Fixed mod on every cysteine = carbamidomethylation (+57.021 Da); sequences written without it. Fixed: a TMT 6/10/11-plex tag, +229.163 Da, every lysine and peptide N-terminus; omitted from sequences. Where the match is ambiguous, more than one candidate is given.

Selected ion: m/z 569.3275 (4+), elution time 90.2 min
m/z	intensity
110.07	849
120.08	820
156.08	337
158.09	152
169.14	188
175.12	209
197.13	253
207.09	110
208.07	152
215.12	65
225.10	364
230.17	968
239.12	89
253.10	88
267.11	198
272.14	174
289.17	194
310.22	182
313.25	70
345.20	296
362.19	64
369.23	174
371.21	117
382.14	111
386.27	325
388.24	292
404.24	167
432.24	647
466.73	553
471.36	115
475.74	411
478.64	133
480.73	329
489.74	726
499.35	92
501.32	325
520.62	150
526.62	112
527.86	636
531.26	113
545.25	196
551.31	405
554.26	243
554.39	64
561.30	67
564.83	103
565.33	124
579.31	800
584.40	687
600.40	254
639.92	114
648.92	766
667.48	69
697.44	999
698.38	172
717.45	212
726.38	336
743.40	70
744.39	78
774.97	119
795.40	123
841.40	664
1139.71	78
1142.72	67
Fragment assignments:
immonium H	110.07
immonium F	120.08
y_1-NH3	158.09
internal PV-CO	169.14
y_1	175.12
internal PV	197.13
y_2-NH3	215.12
internal N(deam)H-CO	225.10
intact tag	230.17
internal HE-CO	239.12
internal N(deam)H	253.10
internal HE	267.11
y_3-NH3	272.14
y_3	289.17
internal PVI	310.22
b_1	345.20
y_4-NH3	371.21
internal N(deam)HE	382.14
y_4	388.24
a_2	404.24
b_2	432.24
internal IK	471.36
y_11+++	478.64
b_6-H2O++	480.73
b_6++	489.74
y_5	501.32
b_9+++	526.62
y_8++	527.86
b_7-H2O++	545.25
a_3	551.31
b_7++	554.26
internal KPV	554.39
b_3-H2O	561.30
precursor-H2O++++	564.83
b_3	579.31
y_9++	584.40
y_6	600.40
y_10-H2O++	639.92
y_10++	648.92
internal IKPV	667.48
y_7	697.44
a_4	698.38
y_11++	717.45
b_4	726.38
y_12++	774.97
b_5	841.40
Best candidate: DSFFN(deam)HEIKPVIVGGR
P(correct): 99%
Mods: deamidation on N5
Molecular formula: C99[13C]8H166N24[15N]2O28
Calculated monoisotopic mass: 2273.2574 Da
Precursor error: +10.3 ppm
Matched intensity: 83%
Cleavages seen: 14 of 15
Source protein: Pyruvate:ferredoxin oxidoreductase (Dhaf_0054, B8FY18)
Position in protein: 345-360

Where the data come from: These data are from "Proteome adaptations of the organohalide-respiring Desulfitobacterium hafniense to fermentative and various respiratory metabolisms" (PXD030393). organism=Desulfitobacterium hafniense DCB-2. Conditions of this sample: strain: DCB-2; material: cells; extract: OFF-Gel peptide fraction; fraction: 05. Digest: trypsin. Setup: Orbitrap Fusion Lumos, HCD.